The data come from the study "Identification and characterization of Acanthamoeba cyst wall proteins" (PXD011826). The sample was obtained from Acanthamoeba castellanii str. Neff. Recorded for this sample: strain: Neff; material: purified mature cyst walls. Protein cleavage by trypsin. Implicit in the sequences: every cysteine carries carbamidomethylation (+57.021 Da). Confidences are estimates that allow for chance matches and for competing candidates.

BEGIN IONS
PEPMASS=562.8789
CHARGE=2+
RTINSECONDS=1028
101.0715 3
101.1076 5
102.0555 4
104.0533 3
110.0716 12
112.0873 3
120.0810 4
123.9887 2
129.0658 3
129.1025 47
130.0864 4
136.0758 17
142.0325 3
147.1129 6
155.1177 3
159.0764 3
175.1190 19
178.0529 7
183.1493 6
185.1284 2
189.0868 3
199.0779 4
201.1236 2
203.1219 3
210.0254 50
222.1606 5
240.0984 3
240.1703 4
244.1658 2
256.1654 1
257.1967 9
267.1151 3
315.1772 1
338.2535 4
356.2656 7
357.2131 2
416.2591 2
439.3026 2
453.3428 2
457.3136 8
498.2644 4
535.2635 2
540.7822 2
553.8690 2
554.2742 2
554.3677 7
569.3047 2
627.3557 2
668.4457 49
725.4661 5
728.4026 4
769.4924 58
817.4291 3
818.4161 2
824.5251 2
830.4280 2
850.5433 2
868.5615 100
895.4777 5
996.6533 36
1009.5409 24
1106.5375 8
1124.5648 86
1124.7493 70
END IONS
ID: KKVTPAVIIR
Confidence: secure
Modifications: none
Molecular formula: C52H97N15O12
Theoretical neutral mass: 1123.7441 Da
Precursor mass error: -0.8 ppm
Explained intensity: 52%
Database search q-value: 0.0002
Organism: Acanthamoeba castellanii
Neutral mass: 1123.743 Da
Residues whose order the peaks leave open: A6-I9
Peak identities: a1 101.11 | imm. R-NH3 112.09 | y1 175.12 | VT internal 201.12 | b2-NH3 240.17 | b2 257.20 | b3-H2O 338.25 | b3 356.27 | b4-H2O 439.30 | b4 457.31 | prec-H2O²⁺ 553.87 | b5 554.37 | y6 668.45 | y7 769.49 | y8-H2O 850.54 | y8 868.56 | y9 996.65 | prec 1124.75